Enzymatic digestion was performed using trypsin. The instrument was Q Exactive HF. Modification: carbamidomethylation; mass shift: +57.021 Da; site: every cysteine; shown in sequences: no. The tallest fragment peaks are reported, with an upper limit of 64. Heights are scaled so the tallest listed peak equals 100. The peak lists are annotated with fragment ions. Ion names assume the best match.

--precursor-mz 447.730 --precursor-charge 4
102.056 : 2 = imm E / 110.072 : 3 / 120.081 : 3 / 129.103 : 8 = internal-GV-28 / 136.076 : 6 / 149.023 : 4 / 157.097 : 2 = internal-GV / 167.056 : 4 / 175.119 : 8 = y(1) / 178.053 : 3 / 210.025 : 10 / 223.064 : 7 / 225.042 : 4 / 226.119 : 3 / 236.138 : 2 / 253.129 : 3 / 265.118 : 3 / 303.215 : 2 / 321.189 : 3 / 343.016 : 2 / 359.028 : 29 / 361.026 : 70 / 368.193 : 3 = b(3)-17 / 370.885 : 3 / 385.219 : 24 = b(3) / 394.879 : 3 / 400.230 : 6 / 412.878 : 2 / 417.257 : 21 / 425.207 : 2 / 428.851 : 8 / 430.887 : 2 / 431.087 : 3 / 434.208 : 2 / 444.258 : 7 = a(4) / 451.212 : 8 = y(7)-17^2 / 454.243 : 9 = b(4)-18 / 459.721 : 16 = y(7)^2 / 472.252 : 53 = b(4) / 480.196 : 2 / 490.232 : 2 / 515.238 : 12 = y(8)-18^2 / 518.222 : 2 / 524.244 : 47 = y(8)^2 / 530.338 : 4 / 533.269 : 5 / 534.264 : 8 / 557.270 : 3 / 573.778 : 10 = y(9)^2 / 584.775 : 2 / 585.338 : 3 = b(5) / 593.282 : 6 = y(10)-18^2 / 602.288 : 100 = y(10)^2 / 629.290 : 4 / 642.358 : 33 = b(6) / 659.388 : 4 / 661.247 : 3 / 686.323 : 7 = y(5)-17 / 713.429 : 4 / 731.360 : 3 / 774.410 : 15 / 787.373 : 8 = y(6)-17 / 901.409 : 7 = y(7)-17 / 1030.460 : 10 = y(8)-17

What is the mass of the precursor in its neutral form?
(m/z − 1.00728) × 4 = 1786.891 Da.

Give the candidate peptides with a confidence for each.
  RLDSIGVENTEENRR [0.99]